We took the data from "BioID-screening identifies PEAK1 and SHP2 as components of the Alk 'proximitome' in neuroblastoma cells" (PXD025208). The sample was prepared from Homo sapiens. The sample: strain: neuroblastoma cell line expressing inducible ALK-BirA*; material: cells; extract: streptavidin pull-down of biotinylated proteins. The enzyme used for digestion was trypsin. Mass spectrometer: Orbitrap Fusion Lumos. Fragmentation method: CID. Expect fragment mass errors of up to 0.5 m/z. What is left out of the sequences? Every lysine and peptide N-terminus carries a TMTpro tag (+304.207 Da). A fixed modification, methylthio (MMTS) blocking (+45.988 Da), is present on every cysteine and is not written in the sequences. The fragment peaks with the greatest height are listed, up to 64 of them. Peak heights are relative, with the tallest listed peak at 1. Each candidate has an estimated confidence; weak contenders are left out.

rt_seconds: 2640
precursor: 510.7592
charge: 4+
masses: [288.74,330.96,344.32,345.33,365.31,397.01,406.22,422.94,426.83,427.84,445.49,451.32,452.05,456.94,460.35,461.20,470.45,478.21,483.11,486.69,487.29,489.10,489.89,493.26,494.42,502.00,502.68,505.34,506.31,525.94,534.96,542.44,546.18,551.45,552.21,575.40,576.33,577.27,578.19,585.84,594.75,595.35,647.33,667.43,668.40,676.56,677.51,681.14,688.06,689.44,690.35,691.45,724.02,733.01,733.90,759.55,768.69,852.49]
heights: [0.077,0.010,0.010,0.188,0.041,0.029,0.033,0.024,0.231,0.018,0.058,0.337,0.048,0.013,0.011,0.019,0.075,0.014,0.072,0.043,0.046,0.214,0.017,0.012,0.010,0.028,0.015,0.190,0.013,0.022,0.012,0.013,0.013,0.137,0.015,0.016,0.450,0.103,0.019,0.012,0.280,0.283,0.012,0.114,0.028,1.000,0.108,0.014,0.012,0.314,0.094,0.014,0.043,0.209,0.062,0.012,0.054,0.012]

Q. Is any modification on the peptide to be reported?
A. Negative.

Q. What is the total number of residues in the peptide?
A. 15 residues.

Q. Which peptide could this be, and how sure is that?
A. TVAIYSEQDTGQMHR - high, 99%

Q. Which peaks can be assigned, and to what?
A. 345.33 = b4(2+); 365.31 = y6(2+); 397.01 = y10(3+); 406.22 = b1; 422.94 = y7(2+); 426.83 = b5(2+); 451.32 = y11(3+); 486.69 = y8(2+); 489.10 = y12(3+); 505.34 = b2; 506.31 = b2 13C; 525.94 = b7-H2O(2+); 551.45 = y9(2+); 576.33 = b3; 577.27 = b3 13C; 594.75 = y10(2+); 667.43 = y11-H2O(2+); 676.56 = y11(2+); 689.44 = b4; 690.35 = b4 13C; 733.01 = y12(2+)

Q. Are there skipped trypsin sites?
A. The peptide contains none.